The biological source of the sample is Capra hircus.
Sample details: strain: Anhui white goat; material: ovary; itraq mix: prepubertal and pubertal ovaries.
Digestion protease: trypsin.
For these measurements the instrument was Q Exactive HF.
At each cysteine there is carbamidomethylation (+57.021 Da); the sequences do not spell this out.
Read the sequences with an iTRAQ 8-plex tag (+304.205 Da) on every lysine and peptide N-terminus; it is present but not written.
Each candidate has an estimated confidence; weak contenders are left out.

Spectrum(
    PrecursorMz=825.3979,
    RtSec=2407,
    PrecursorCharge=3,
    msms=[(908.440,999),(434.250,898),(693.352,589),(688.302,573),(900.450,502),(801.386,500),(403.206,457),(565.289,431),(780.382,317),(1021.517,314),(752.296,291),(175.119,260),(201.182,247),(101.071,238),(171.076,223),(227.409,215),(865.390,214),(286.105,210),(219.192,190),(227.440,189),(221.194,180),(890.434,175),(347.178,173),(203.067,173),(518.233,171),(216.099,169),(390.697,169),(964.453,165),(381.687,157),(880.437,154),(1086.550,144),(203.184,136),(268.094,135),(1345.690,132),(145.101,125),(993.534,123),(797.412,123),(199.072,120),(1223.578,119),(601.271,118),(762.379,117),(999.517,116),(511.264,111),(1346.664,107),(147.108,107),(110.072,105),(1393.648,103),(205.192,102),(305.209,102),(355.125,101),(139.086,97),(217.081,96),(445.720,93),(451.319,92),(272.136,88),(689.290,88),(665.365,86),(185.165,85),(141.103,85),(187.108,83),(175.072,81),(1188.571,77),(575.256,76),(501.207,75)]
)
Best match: EMQSQISDTSVVLSM[+15.9949]DNNR, probability 0.99
Mods: oxidation on M15
Calculated mass: 2473.1732 Da
Precursor mass error: -0.5 ppm
Explained intensity: 69%
Cleavages seen: 13 of 18
Interpreted peaks: 101.071 [imm. Q], 175.072 [int SD-CO], 175.119 [y1], 187.108 [int SV], 199.072 [int DT-H2O], 203.067 [int SD], 216.099 [int QS], 217.081 [int DT], 272.136 [y2-NH3], 305.209 [tag ion], 403.206 [y3], 434.250 [b1], 501.207 [y4-NH3], 518.233 [y4], 565.289 [b2], 601.271 [y5-CH4SO], 665.365 [a3], 688.302 [y6-CH4SO], 693.352 [b3], 752.296 [y6], 762.379 [b4-H2O], 780.382 [b4], 801.386 [y7-CH4SO], 865.390 [y7], 890.434 [b5-H2O], 900.450 [y8-CH4SO], 908.440 [b5], 964.453 [y8], 993.534 [a6], 999.517 [y9-CH4SO], 1021.517 [b6], 1086.550 [y10-CH4SO], 1223.578 [b8], 1393.648 [b10-H2O]